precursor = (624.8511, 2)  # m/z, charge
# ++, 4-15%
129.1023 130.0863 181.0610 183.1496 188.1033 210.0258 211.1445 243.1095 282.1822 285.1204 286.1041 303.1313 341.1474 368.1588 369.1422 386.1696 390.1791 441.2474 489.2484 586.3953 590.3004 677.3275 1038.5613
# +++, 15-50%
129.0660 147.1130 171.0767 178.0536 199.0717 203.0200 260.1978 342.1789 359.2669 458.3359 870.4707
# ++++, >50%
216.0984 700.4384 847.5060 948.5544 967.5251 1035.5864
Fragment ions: y1 +K (147.11); y2 +L (260.20); y10 (870.47); y11 +P (967.53); y12 +A (1038.56); b2 +LP (211.14); b3 +A (282.18); y1-H2O (129.10); y1-NH3 (130.09); a2 (183.15); int(GGAG) (243.11)
Hits:
1. LPAPGGAGPAEALK (confidence 90%)
Modified residues: none
Formula: C56H93N15O17
Intensity explained: 27%
Bonds covered: 5 of 13
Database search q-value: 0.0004
Source protein: E3 ubiquitin-protein ligase TRIM71 (Trim71, Q1PSW8)
Location: 74-87
Species: Mus musculus
Measured neutral mass: 1247.688 Da

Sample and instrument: Organism of origin: Mus musculus. Conditions of this sample: strain: EGFP-SSC cell line; material: spermatogonial stem cell lysate; treatment: H3K9me2 peptide bait; time: 48 h differentiation co-culture; extract: biotin-streptavidin peptide pull-down, on-bead digest. The digest was prepared with trypsin. The instrument was Orbitrap Fusion Lumos. Fragment m/z values are singly charged equivalents where a charge could be assigned, and as recorded otherwise.